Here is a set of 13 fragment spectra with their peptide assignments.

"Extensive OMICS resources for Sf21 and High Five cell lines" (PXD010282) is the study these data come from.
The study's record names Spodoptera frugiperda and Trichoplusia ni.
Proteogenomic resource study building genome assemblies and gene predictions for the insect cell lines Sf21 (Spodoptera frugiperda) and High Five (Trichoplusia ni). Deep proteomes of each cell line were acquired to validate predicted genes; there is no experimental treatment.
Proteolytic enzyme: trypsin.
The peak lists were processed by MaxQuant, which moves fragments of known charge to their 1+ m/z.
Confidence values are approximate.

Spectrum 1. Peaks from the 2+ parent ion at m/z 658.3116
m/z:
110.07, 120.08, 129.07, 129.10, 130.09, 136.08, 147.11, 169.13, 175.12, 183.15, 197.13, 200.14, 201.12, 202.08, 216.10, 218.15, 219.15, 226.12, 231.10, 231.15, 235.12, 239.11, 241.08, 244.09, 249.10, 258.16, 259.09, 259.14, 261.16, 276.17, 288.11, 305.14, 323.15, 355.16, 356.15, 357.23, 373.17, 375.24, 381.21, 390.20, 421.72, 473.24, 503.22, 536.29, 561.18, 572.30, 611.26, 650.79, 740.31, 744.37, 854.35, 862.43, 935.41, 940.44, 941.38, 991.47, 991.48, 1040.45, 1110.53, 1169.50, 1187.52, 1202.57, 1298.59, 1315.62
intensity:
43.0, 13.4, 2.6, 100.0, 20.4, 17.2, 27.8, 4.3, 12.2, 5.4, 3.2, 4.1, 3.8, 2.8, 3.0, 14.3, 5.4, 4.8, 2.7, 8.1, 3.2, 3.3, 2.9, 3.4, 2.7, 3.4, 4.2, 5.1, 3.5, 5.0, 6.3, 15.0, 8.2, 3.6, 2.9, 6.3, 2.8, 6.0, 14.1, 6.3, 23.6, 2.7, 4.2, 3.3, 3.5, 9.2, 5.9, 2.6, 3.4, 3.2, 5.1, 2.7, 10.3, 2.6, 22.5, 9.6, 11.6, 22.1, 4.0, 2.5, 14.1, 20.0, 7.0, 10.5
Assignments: {"120.08": "immonium F", "129.10": "y1-H2O", "130.09": "y1-NH3", "136.08": "immonium Y", "147.11": "y1", "200.14": "y2-H2O", "201.12": "y2-NH3", "218.15": "y2", "258.16": "b2-H2O", "259.14": "b2-NH3", "357.23": "b3-H2O", "375.24": "b3", "381.21": "y3", "611.26": "y5", "740.31": "y6", "854.35": "y7", "935.41": "b8", "941.38": "y8", "1040.45": "y9", "1169.50": "b10", "1187.52": "y10", "1315.62": "precursor"}
Peptide call: KFVSNEDDYAK 99%
Precursor error: -0.4 ppm
Intensity explained: 54%
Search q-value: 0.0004
Neutral mass: 1314.609 Da
Order not fixed by the main ion series: none

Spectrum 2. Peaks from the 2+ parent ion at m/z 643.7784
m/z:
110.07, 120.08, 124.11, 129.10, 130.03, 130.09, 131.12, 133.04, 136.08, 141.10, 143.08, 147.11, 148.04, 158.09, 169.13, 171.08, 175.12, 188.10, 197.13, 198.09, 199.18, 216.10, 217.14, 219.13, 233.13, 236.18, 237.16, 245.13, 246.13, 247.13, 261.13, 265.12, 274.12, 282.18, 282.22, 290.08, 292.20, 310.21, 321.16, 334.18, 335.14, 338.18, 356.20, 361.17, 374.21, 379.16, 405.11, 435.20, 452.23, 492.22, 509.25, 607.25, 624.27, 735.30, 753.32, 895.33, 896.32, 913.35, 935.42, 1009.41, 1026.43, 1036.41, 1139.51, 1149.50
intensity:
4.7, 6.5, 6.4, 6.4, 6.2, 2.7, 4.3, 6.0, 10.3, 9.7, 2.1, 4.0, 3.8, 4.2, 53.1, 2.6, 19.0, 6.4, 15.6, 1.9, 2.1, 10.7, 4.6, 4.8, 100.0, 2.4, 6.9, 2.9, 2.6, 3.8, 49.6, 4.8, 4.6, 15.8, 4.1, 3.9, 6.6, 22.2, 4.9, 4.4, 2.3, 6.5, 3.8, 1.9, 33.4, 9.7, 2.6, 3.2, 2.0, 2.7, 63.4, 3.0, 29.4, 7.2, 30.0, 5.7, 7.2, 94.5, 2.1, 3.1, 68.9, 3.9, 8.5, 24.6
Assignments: {"133.04": "immonium C(cam)", "136.08": "immonium Y", "158.09": "y1-NH3", "175.12": "y1", "197.13": "b2-CH4SO", "233.13": "a2", "261.13": "b2", "274.12": "internal LC[Carbamidomethyl]", "290.08": "internal C[Carbamidomethyl]E", "310.21": "b3-CH4SO", "321.16": "y2-NH3", "338.18": "y2", "356.20": "b3-H2O", "374.21": "b3", "405.11": "internal C[Carbamidomethyl]ED", "435.20": "y3-NH3", "452.23": "y3", "492.22": "y4-NH3", "509.25": "y4", "607.25": "y5-NH3", "624.27": "y5", "735.30": "y6-H2O", "753.32": "y6", "895.33": "y7-H2O", "896.32": "y7-NH3", "913.35": "y7", "1009.41": "y8-NH3", "1026.43": "y8", "1139.51": "y9"}
Peptide call: M[Oxidation]LLC[Carbamidomethyl]EDGNYR 99%
Precursor error: -0.7 ppm
Intensity explained: 72%
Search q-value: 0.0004
Neutral mass: 1285.542 Da
Order not fixed by the main ion series: none

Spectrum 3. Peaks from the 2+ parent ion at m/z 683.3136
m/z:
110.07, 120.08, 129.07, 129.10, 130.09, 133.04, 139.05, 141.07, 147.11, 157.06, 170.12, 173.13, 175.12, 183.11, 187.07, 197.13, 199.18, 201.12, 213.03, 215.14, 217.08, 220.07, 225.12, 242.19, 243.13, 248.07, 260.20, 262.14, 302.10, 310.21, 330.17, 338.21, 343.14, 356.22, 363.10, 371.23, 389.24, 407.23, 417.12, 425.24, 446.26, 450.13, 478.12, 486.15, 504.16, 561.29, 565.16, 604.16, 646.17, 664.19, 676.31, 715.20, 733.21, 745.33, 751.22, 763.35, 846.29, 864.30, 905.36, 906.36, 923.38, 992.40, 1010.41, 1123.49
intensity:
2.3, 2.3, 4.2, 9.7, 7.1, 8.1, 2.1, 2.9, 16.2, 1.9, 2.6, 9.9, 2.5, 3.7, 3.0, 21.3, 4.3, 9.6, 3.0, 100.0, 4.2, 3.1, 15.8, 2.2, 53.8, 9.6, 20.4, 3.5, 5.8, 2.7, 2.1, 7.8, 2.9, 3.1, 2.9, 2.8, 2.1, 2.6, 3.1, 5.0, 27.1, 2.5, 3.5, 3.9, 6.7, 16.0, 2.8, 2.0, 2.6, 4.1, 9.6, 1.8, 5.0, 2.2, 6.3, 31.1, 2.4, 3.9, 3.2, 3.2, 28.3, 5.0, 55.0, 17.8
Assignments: {"129.10": "y1-H2O", "130.09": "y1-NH3", "133.04": "immonium C(cam)", "147.11": "y1", "173.13": "internal LS-CO", "183.11": "internal LS-H2O", "187.07": "internal GE", "201.12": "internal LS", "215.14": "a2", "220.07": "internal SC[Carbamidomethyl]-CO", "225.12": "b2-H2O", "242.19": "y2-H2O", "243.13": "b2", "248.07": "internal SC[Carbamidomethyl]", "260.20": "y2", "302.10": "internal DGE", "338.21": "b3-H2O", "356.22": "b3", "363.10": "internal C[Carbamidomethyl]SD", "371.23": "y3-H2O", "389.24": "y3", "417.12": "internal DDGE", "425.24": "b4-H2O", "446.26": "y4", "450.13": "internal SC[Carbamidomethyl]SD", "478.12": "internal C[Carbamidomethyl]SDD", "561.29": "y5", "676.31": "y6", "745.33": "y7-H2O", "763.35": "y7", "905.36": "y8-H2O", "906.36": "y8-NH3", "923.38": "y8", "992.40": "y9-H2O", "1010.41": "y9", "1123.49": "y10"}
Peptide call: ELLSC[Carbamidomethyl]SDDGEIK 99%
Precursor error: -0.2 ppm
Intensity explained: 82%
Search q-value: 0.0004
Source protein: Probable cytosolic iron-sulfur protein assembly protein Ciao1 (LOC118266746, A0A2H1WFC0)
Protein's organism: Spodoptera frugiperda
Neutral mass: 1364.613 Da
Order not fixed by the main ion series: E1-L2

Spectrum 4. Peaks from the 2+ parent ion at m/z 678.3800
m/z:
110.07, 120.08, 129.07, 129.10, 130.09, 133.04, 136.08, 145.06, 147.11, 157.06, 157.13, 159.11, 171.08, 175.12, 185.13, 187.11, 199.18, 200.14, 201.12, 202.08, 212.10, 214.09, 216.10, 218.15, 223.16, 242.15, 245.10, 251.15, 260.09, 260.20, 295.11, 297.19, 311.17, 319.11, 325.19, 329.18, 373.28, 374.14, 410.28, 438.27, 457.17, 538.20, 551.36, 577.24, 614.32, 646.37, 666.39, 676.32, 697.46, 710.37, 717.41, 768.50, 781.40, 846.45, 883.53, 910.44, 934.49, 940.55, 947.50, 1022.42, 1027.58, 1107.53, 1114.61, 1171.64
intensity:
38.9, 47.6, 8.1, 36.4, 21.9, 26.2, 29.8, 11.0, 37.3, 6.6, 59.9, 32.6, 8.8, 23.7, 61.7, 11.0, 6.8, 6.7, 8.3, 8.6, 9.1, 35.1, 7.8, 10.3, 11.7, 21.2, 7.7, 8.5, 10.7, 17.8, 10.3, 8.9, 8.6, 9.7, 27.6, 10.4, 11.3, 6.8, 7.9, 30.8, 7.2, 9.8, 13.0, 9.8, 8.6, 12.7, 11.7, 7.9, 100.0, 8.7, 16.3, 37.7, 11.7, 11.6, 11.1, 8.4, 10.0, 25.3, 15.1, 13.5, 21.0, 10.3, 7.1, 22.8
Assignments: {"129.07": "internal AG", "129.10": "y1-H2O", "130.09": "y1-NH3", "145.06": "internal GS", "147.11": "y1", "157.13": "a2", "185.13": "b2", "212.10": "internal PGG", "216.10": "internal AGS", "242.15": "b3", "260.09": "internal SGD", "260.20": "y2", "311.17": "b4-H2O", "325.19": "internal PGGL", "329.18": "b4", "373.28": "y3", "438.27": "internal PGGLI", "551.36": "internal PGGLII", "697.46": "y7", "768.50": "y8", "883.53": "y9", "940.55": "y10", "1027.58": "y11", "1114.61": "y12", "1171.64": "y13"}
Peptide call: LAGSSGDAPGGLIIK 99%
Precursor error: -0.1 ppm
Intensity explained: 54%
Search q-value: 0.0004
Neutral mass: 1354.745 Da
Order not fixed by the main ion series: L1-A2, P9-L12

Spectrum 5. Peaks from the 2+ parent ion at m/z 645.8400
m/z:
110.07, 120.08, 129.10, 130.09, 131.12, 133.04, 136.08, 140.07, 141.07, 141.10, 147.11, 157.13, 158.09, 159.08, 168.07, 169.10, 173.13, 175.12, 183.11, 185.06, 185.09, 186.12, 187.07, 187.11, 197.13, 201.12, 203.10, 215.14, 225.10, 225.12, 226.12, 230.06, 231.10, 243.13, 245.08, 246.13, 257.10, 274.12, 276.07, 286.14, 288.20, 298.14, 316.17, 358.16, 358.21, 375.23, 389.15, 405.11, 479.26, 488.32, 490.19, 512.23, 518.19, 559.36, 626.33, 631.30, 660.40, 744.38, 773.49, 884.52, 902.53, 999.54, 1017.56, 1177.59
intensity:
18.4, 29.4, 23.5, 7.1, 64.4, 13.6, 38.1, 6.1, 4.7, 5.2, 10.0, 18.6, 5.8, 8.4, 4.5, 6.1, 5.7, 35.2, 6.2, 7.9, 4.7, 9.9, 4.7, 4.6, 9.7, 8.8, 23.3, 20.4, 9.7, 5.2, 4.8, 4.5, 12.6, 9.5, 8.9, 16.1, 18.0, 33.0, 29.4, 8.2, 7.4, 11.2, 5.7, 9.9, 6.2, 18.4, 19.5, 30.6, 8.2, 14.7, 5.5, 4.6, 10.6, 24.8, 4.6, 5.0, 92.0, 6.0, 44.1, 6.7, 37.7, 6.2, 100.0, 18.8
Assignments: {"133.04": "immonium C(cam)", "158.09": "y1-NH3", "173.13": "internal LS-CO", "175.12": "y1", "183.11": "internal LS-H2O", "197.13": "internal IT-H2O", "201.12": "internal LS", "215.14": "internal IT", "225.12": "internal EI-H2O", "243.13": "internal EI", "245.08": "internal DE", "246.13": "a2", "274.12": "b2", "276.07": "internal C[Carbamidomethyl]D", "288.20": "y2", "358.16": "internal DEI", "358.21": "y3-NH3", "375.23": "y3", "389.15": "b3", "405.11": "internal C[Carbamidomethyl]DE", "488.32": "y4", "490.19": "a4", "518.19": "b4", "559.36": "y5", "660.40": "y6", "773.49": "y7", "884.52": "y8-H2O", "902.53": "y8", "999.54": "y9-H2O", "1017.56": "y9", "1177.59": "y10"}
Peptide call: LC[Carbamidomethyl]DEITALSLR 99%
Precursor error: +0.4 ppm
Intensity explained: 62%
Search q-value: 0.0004
Neutral mass: 1289.665 Da
Order not fixed by the main ion series: none

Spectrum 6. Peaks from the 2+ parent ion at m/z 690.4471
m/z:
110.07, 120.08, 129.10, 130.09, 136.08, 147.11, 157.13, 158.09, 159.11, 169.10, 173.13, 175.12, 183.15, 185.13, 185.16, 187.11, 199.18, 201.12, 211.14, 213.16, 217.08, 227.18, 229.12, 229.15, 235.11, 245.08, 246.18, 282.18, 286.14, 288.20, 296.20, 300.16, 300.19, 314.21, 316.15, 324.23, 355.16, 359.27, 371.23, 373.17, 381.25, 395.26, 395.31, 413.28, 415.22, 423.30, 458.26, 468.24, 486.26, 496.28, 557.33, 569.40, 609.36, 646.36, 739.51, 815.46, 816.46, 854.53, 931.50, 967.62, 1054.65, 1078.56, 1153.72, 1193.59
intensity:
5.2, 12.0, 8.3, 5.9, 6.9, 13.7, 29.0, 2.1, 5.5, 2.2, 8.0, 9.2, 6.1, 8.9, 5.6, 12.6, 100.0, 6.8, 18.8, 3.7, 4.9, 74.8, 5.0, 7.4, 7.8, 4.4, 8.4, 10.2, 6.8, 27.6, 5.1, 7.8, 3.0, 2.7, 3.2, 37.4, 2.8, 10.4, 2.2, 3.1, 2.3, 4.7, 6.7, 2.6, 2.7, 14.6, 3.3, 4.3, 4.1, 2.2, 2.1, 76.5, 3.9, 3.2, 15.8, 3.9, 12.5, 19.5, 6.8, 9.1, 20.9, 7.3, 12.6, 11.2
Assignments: {"129.10": "y1-H2O", "130.09": "y1-NH3", "147.11": "y1", "159.11": "internal VS-CO", "169.10": "internal VS-H2O", "173.13": "internal SL-CO", "183.15": "internal IP-CO", "185.16": "internal IV-CO", "187.11": "internal VS", "199.18": "a2", "201.12": "internal SL", "211.14": "internal IP", "213.16": "internal IV", "227.18": "b2", "229.12": "internal LD", "229.15": "y2-NH3", "246.18": "y2", "282.18": "internal IVS-H2O", "286.14": "internal LDG", "300.19": "internal IVS", "316.15": "internal SLD", "324.23": "internal IPL", "359.27": "y3", "373.17": "internal SLDG", "381.25": "internal GIPL", "395.26": "b4-H2O", "413.28": "b4", "415.22": "internal VSLD", "423.30": "internal PLLV", "569.40": "y5", "739.51": "y7", "854.53": "y8", "967.62": "y9", "1054.65": "y10", "1153.72": "y11"}
Peptide call: LIVSLDGIPLLVK 99%
Precursor error: -0.2 ppm
Intensity explained: 72%
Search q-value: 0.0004
Source protein: GTPase-GDP dissociation stimulator vimar (LOC118282475, A0A2H1VCX0)
Protein's organism: Spodoptera frugiperda
Neutral mass: 1378.880 Da
Order not fixed by the main ion series: G7-I8, P9-L10

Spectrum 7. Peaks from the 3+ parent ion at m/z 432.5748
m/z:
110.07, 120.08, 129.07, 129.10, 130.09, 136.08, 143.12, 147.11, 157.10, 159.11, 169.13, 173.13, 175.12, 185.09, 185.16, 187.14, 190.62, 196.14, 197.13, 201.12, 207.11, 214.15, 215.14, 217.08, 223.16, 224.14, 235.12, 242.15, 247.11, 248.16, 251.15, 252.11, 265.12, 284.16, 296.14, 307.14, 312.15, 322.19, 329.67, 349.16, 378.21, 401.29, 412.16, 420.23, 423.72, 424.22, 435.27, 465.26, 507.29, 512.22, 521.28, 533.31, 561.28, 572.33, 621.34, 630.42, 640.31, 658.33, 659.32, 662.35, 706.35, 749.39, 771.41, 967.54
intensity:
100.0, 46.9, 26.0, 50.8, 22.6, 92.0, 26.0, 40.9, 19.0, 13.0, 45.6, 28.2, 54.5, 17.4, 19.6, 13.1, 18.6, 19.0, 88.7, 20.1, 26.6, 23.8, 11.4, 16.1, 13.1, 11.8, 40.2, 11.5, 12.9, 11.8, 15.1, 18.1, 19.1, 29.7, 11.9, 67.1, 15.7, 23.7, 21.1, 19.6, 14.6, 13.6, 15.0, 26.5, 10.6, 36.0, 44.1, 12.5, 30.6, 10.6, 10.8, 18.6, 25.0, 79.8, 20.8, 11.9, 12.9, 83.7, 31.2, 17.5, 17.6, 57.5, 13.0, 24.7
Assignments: {"110.07": "immonium H", "129.10": "y1-H2O", "130.09": "y1-NH3", "136.08": "immonium Y", "147.11": "y1", "214.15": "a2", "224.14": "b2-H2O", "242.15": "b2", "284.16": "internal SPV", "312.15": "b3-NH3", "329.67": "y5(2+)", "349.16": "internal PHN", "424.22": "y3", "507.29": "b5-H2O", "512.22": "internal PHNY", "561.28": "y4", "658.33": "y5", "771.41": "y6", "967.54": "y8"}
Peptide call: QISPVIPHNYK 99%
Precursor error: -0.6 ppm
Intensity explained: 36%
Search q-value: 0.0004
Neutral mass: 1294.703 Da
Order not fixed by the main ion series: Q1-I2, P4-V5, N9-Y10

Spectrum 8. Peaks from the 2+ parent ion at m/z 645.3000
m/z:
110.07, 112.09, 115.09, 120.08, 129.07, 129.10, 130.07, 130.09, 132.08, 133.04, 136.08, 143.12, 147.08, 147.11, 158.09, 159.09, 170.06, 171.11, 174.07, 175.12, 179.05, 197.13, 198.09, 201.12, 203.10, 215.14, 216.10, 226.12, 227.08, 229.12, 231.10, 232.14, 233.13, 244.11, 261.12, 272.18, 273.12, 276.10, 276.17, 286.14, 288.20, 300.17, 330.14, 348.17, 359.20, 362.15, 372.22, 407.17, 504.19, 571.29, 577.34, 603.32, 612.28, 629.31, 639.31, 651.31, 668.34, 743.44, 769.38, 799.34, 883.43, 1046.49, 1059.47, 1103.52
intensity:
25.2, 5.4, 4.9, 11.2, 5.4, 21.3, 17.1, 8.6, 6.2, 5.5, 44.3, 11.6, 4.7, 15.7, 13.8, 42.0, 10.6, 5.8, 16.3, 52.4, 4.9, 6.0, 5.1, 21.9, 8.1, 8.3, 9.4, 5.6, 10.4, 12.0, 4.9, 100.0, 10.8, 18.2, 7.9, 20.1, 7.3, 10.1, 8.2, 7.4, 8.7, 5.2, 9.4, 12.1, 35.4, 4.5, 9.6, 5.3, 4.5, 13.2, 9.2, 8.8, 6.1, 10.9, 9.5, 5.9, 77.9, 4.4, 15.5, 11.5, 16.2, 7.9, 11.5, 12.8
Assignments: {"112.09": "immonium R-NH3", "136.08": "immonium Y", "158.09": "y1-NH3", "159.09": "immonium W", "175.12": "y1", "198.09": "internal NT-H2O", "216.10": "internal NT", "244.11": "b2", "272.18": "y2", "359.20": "y3", "407.17": "b3", "504.19": "b4-NH3", "571.29": "y5", "651.31": "y6-NH3", "668.34": "y6", "769.38": "y7", "799.34": "b7-NH3", "883.43": "y8", "1046.49": "y9", "1103.52": "y10"}
Peptide call: WGYNTPPDSPR 99%
Precursor error: +1.4 ppm
Intensity explained: 45%
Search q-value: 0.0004
Neutral mass: 1288.585 Da
Order not fixed by the main ion series: P7-D8

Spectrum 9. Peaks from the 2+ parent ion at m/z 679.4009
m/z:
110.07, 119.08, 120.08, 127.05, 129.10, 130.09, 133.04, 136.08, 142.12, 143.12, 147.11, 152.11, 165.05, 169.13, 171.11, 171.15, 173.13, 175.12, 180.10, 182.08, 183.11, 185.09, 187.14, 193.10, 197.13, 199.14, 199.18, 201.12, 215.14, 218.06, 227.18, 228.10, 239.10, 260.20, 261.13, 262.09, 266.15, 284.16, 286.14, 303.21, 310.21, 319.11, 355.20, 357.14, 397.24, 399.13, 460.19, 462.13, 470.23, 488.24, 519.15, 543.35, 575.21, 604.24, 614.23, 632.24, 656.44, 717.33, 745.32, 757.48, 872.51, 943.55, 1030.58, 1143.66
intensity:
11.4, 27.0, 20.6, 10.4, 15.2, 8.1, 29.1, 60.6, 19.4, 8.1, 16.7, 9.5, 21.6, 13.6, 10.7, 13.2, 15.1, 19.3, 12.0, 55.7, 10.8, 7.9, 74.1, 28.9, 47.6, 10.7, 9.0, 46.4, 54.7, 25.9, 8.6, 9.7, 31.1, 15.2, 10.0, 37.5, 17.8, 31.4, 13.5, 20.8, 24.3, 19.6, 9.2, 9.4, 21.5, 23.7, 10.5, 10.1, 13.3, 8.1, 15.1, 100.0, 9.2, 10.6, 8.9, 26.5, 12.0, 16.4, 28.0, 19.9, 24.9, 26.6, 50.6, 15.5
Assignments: {"129.10": "y1-H2O", "130.09": "y1-NH3", "147.11": "y1", "187.14": "a2", "197.13": "b2-H2O", "215.14": "b2", "260.20": "y2", "266.15": "internal PSV-H2O", "284.16": "internal PSV", "310.21": "b3-H2O", "397.24": "b4-H2O", "543.35": "y5", "656.44": "y6", "757.48": "y7", "872.51": "y8", "943.55": "y9", "1030.58": "y10", "1143.66": "y11"}
Peptide call: LTLSADTLPSVLK 99%
Precursor error: +0.6 ppm
Intensity explained: 40%
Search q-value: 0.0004
Neutral mass: 1356.787 Da
Order not fixed by the main ion series: L1-T2, P9-V11

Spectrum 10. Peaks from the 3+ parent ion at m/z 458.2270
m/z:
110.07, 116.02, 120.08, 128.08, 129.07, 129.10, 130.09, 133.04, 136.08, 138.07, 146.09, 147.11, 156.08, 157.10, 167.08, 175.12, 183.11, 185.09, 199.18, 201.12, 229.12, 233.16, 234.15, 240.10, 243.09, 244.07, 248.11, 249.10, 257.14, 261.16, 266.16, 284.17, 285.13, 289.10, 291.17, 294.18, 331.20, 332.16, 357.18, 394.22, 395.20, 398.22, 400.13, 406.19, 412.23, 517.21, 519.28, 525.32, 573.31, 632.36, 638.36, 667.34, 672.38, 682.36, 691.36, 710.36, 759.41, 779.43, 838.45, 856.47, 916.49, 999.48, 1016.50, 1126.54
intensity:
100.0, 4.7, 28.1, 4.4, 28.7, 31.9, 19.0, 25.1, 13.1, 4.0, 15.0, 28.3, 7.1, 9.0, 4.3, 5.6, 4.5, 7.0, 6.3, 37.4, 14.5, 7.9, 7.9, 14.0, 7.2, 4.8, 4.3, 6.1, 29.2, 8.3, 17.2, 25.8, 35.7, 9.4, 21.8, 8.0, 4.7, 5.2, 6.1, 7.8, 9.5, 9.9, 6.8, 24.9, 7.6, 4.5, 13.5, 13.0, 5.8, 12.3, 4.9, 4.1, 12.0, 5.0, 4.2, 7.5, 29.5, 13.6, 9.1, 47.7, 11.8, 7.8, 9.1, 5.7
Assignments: {"110.07": "immonium H", "120.08": "immonium F", "129.10": "y1-H2O", "130.09": "y1-NH3", "133.04": "immonium C(cam)", "147.11": "y1", "157.10": "internal PS-CO", "167.08": "internal PS-H2O", "185.09": "internal PS", "201.12": "a2", "229.12": "b2", "233.16": "internal FL-CO", "261.16": "internal FL", "266.16": "y2-H2O", "284.17": "y2", "289.10": "internal QC[Carbamidomethyl]", "332.16": "internal PSF", "357.18": "b3", "394.22": "y3-H2O", "395.20": "y3-NH3", "412.23": "y3", "517.21": "b4", "525.32": "y4", "573.31": "internal PSFLQ", "672.38": "y5", "710.36": "internal PSFLQH", "759.41": "y6", "838.45": "y7-H2O", "856.47": "y7", "999.48": "y8-NH3", "1016.50": "y8", "1126.54": "y9-H2O"}
Peptide call: VEQC[Carbamidomethyl]PSFLQHK 99%
Precursor error: -1.0 ppm
Intensity explained: 62%
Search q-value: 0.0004
Neutral mass: 1371.659 Da
Order not fixed by the main ion series: V1-E2

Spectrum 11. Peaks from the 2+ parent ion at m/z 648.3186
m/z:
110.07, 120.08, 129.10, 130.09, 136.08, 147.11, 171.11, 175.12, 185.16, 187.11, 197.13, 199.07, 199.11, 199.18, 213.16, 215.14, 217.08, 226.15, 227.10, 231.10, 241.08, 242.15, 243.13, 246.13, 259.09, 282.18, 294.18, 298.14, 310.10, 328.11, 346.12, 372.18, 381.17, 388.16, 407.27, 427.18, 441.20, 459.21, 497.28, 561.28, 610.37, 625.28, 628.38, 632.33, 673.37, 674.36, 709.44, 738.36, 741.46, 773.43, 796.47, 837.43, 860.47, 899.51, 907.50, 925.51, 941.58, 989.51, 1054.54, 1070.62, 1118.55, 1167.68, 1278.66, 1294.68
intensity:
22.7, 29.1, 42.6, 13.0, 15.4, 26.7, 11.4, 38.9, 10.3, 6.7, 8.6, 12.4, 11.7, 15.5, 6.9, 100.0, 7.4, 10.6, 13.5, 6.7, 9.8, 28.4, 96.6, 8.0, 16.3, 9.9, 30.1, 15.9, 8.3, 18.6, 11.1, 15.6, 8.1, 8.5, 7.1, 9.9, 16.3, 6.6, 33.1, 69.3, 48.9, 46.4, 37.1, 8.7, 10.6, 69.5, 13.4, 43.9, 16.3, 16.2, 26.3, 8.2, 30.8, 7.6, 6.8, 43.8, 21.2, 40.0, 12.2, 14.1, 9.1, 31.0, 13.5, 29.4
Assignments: {"175.12": "y1", "215.14": "a2", "243.13": "b2", "328.11": "internal EES-H2O", "346.12": "internal EES", "372.18": "b3", "441.20": "b4-H2O", "459.21": "b4", "561.28": "y5-CH4SO", "625.28": "y5", "674.36": "y6-CH4SO", "738.36": "y6", "773.43": "y7-CH4SO", "837.43": "y7", "860.47": "y8-CH4SO", "989.51": "y9-CH4SO", "1118.55": "y10-CH4SO"}
Peptide call: IEESVLGM[Oxidation]VM[Oxidation]R 99%
Precursor error: -2.7 ppm
Intensity explained: 44%
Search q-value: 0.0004
Neutral mass: 1294.623 Da
Order not fixed by the main ion series: I1-E2, G7-M10

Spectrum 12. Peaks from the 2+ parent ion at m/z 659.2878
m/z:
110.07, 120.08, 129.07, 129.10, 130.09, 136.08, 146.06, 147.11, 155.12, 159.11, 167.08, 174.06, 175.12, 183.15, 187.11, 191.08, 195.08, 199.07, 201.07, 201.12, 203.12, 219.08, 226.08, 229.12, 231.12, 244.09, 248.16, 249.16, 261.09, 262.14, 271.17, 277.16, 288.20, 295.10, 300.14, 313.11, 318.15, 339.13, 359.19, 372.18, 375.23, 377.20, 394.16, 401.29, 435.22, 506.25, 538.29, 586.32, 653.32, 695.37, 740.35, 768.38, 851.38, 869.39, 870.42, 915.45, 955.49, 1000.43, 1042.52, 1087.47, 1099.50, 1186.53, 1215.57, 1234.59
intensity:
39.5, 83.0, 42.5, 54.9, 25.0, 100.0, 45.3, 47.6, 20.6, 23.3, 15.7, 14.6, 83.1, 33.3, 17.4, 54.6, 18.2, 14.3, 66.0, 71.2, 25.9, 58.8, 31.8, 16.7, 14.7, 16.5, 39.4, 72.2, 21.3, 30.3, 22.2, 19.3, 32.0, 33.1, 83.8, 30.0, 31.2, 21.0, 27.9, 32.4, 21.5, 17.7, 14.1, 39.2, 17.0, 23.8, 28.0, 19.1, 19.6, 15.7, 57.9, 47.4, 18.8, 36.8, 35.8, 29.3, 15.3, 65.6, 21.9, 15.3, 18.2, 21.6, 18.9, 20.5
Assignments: {"120.08": "immonium F", "129.10": "y1-H2O", "130.09": "y1-NH3", "147.11": "y1", "191.08": "a2", "201.07": "b2-H2O", "219.08": "b2", "248.16": "y2", "300.14": "b3-H2O", "318.15": "b3", "359.19": "y3-H2O", "377.20": "y3", "506.25": "y4", "653.32": "y5", "740.35": "y6", "851.38": "y7-H2O", "869.39": "y7", "1000.43": "y8", "1099.50": "y9", "1186.53": "y10"}
Peptide call: MSVMESFEETK 99%
Precursor error: -1.4 ppm
Intensity explained: 39%
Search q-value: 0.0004
Neutral mass: 1316.561 Da
Order not fixed by the main ion series: none

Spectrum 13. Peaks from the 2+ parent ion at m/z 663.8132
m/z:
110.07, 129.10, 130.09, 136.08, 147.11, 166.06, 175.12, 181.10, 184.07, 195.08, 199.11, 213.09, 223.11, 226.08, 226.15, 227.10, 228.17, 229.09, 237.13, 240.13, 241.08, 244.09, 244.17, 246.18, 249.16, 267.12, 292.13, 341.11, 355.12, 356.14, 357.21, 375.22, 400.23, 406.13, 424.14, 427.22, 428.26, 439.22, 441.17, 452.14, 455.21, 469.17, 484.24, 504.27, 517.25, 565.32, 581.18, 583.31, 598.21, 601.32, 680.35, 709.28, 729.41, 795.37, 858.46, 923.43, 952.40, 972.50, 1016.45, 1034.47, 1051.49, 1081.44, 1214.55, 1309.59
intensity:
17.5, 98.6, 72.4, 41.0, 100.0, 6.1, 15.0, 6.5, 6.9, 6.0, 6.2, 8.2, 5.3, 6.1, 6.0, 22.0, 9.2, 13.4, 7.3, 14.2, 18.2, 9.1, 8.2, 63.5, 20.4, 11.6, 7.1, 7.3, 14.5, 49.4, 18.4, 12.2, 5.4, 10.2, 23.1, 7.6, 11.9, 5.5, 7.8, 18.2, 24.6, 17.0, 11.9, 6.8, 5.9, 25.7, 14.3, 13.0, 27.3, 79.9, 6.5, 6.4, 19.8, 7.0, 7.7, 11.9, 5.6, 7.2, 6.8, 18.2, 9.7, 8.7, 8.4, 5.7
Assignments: {"129.10": "y1-H2O", "130.09": "y1-NH3", "147.11": "y1", "199.11": "internal PE-CO", "213.09": "a2", "226.08": "internal EN-H2O", "226.15": "internal KP", "227.10": "internal PE", "228.17": "y2-H2O", "229.09": "internal NN", "241.08": "b2", "244.09": "internal EN", "246.18": "y2", "355.12": "b3", "356.14": "internal PEE", "357.21": "y3-H2O", "375.22": "y3", "441.17": "a4", "452.14": "b4-NH3", "455.21": "internal PEEV", "469.17": "b4", "484.24": "internal EKPE", "504.27": "y4", "581.18": "b5-NH3", "583.31": "y5-H2O", "598.21": "b5", "601.32": "y5", "709.28": "b6-NH3", "729.41": "y6", "858.46": "y7", "952.40": "b8", "972.50": "y8", "1081.44": "b9"}
Peptide call: [Gln->pyro-Glu]-QENNEKPEEVK 99%
Precursor error: +1.4 ppm
Intensity explained: 70%
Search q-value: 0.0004
Source protein: Nucleolar GTP-binding protein 2 (LOC118272470, A0A9R0D8Y7)
Protein's organism: Spodoptera frugiperda
Neutral mass: 1325.612 Da
Order not fixed by the main ion series: Q1-E2